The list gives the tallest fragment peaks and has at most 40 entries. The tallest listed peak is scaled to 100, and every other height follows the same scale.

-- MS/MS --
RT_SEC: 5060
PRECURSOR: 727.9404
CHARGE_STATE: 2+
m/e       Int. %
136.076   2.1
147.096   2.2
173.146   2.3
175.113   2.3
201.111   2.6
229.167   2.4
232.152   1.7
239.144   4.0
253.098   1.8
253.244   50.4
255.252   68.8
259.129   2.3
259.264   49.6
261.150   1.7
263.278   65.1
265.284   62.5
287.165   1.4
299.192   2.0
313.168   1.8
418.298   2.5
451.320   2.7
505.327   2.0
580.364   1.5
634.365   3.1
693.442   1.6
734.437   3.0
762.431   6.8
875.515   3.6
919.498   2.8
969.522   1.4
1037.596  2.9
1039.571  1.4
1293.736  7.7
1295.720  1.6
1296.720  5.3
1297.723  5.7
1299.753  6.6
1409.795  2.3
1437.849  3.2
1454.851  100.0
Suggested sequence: [+304.2071]-LSQELEK[+304.2071]
Match probability: 90%
Elemental formula: C52[13C]14H113N11[15N]4O20; Calculated mass: 1453.8637 Da; Mass error: +1.7 ppm; Matched intensity: 5%; Bond coverage: 5 of 6; Observed mass: 1453.866 Da; Stretches of unproven order: Q3-E4
Peak assignments: b1 at 418.298; y1 at 451.320; b2 at 505.327; y2 at 580.364; y3 at 693.442; a4 at 734.437; b4 at 762.431; b5 at 875.515

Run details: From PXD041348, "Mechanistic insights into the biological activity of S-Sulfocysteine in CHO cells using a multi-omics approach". Organism(s): Cricetulus griseus. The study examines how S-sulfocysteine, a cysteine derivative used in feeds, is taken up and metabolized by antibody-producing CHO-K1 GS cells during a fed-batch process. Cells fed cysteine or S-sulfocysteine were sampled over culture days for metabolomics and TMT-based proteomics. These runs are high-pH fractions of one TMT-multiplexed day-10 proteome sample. Sample conditions: run type: fraction series; strain: CHO-K1 GS; material: cells; extract: tryptic peptides, high pH reversed-phase fraction; fraction: fraction 2. Proteolysis was carried out with trypsin. The instrument used was timsTOF Pro.